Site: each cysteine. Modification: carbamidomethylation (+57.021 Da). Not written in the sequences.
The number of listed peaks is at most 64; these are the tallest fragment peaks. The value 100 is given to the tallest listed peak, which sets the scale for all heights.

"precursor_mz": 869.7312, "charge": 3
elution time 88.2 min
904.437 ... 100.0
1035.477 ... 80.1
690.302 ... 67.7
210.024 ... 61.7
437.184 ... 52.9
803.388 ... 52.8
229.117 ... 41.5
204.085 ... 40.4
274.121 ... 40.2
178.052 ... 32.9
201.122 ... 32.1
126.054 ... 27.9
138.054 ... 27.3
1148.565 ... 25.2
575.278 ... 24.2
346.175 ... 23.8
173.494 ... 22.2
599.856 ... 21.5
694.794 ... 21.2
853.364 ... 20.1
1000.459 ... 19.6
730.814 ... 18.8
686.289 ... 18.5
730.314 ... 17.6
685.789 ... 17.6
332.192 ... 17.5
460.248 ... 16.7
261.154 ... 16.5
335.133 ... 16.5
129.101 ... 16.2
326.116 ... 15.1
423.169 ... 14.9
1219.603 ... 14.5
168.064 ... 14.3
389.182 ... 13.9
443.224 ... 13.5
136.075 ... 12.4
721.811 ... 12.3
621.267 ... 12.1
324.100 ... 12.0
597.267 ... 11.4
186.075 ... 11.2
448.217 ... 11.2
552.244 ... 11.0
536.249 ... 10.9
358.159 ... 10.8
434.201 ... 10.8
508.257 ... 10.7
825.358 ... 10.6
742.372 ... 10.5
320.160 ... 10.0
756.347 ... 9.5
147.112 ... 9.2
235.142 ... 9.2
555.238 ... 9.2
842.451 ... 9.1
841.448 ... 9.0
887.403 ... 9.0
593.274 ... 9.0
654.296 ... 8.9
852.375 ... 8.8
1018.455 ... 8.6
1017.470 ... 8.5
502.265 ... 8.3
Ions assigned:
129.101 → y1-H2O
147.112 → y1
201.122 → a2
229.117 → b2
261.154 → y2
332.192 → y3
358.159 → b3
443.224 → y4-NH3
460.248 → y4
575.278 → y5
621.267 → b12-H2O(2+)
685.789 → b13-H2O(2+)
686.289 → b13-H2O(2+) isotope
690.302 → y6
694.794 → b13(2+)
730.314 → b14(2+)
730.814 → b14(2+) isotope
742.372 → b7
803.388 → y7
852.375 → b16(2+)
887.403 → y8-NH3
904.437 → y8
1000.459 → b9
1017.470 → y9-H2O
1018.455 → y9-NH3
1035.477 → y9
1148.565 → y10
1219.603 → y11
Best candidate: VEEANKAEEN[Deamidated]GSEALMTLDDQANK
Estimated confidence: 0.95
Modifications: deamidation on N10
Formula: C105H171N29O46S
Calculated mass: 2606.1654 Da
Intensity explained: 52%
Source protein: Disabled homolog 2 (Dab2, P98078)
Location: 182-205
Taxon: Mus musculus
Neutral mass: 2606.172 Da

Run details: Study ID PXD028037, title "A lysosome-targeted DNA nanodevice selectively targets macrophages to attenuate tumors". The sample derives from Mus musculus. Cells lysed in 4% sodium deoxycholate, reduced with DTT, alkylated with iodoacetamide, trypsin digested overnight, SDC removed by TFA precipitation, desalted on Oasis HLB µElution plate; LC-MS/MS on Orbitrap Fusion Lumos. Cleavage enzyme: trypsin. The instrument was Orbitrap Fusion Lumos, and the fragmentation method was HCD.